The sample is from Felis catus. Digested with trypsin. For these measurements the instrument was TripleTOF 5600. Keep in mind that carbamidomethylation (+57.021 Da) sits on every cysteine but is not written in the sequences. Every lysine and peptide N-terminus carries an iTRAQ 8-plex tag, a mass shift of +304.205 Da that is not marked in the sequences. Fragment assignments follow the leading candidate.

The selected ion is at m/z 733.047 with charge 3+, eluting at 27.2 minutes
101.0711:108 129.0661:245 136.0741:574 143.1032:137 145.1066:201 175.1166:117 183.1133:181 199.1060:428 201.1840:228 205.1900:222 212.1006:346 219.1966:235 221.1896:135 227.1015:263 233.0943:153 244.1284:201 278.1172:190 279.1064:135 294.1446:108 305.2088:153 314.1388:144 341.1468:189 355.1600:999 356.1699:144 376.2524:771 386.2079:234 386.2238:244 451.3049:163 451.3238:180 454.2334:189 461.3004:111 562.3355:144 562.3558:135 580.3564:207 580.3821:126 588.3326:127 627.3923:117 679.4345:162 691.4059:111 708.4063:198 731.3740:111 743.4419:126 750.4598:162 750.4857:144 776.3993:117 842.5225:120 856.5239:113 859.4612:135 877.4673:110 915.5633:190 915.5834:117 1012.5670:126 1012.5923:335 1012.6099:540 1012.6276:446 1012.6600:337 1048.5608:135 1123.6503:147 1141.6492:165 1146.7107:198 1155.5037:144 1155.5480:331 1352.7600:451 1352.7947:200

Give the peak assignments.
| m/z | ion |
|---|---|
| 451.3238 | y1 +K |
| 580.3564 | y2 +E |
| 679.4345 | y3 +V |
| 750.4598 | y4 +A |
| 376.2524 | b1 +A |
| 588.3326 | b3 +PD |
| 776.3993 | b5 +TS |
| 877.4673 | b6 +T |
| 1155.5480 | b8 +YD |
| 562.3558 | y2-H2O |
| 859.4612 | b6-H2O |
| 314.1388 | PDT internal |
| 136.0741 | imm Y |

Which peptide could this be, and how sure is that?
APDTSTYDYEAVEK, 0.90